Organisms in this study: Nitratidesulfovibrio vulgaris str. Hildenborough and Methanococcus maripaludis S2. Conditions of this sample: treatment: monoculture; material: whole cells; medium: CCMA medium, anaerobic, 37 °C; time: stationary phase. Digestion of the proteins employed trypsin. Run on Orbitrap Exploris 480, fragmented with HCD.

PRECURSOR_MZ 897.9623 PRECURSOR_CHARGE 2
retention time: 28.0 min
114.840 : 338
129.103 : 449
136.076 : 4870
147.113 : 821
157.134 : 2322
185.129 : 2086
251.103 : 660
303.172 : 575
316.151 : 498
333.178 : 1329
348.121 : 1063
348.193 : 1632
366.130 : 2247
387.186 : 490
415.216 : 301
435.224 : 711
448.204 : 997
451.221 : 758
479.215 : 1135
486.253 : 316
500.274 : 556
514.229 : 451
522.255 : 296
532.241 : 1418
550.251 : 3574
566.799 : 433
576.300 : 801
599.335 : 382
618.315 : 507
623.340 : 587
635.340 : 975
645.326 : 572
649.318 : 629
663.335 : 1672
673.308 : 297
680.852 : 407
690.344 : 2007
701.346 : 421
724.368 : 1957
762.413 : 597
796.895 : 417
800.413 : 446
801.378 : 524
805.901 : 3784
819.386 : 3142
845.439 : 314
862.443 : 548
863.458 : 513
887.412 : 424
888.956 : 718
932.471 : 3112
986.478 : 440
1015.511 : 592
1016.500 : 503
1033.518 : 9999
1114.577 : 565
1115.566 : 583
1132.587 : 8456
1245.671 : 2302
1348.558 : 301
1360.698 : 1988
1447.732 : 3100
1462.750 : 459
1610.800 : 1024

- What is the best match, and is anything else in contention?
  ALYSDIVTLENKDGEK
Est. probability: 99%

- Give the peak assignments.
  {"129.103": "y1-H2O", "136.076": "immonium Y", "147.113": "y1", "157.134": "a2", "185.129": "b2", "251.103": "int YS", "316.151": "y3-NH3", "333.178": "y3", "348.121": "int YSD-H2O", "348.193": "b3", "366.130": "int YSD", "435.224": "b4", "448.204": "y4", "479.215": "int LYSD", "522.255": "a5", "532.241": "b5-H2O", "550.251": "b5", "566.799": "y10²⁺", "576.300": "y5", "623.340": "y11²⁺", "635.340": "a6", "645.326": "b6-H2O", "663.335": "b6", "680.852": "y12²⁺", "690.344": "y6", "724.368": "y13²⁺", "796.895": "y14-H2O²⁺", "801.378": "y7-H2O", "805.901": "y14²⁺", "819.386": "y7", "845.439": "b8-H2O", "862.443": "y15²⁺", "863.458": "b8", "888.956": "parent-H2O²⁺", "932.471": "y8", "1015.511": "y9-H2O", "1016.500": "y9-NH3", "1033.518": "y9", "1114.577": "y10-H2O", "1115.566": "y10-NH3", "1132.587": "y10", "1245.671": "y11", "1360.698": "y12", "1447.732": "y13", "1462.750": "b13", "1610.800": "y14"}

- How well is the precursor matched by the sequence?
  Expected m/z 897.9596; deviation +3.0 ppm.

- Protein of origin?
  Small ribosomal subunit protein eS4 (rps4e, P62428, Methanococcus maripaludis), residues 209 to 224.

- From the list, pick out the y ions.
  y1, y3, y4, y5, y6, y7, y8, y9, y10, y11, y12, y13, y14 and y15.

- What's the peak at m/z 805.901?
  m/z 805.901 is labelled y14²⁺, which refers to the last 14 residues (YSDIVTLENKDGEK), charge 2+.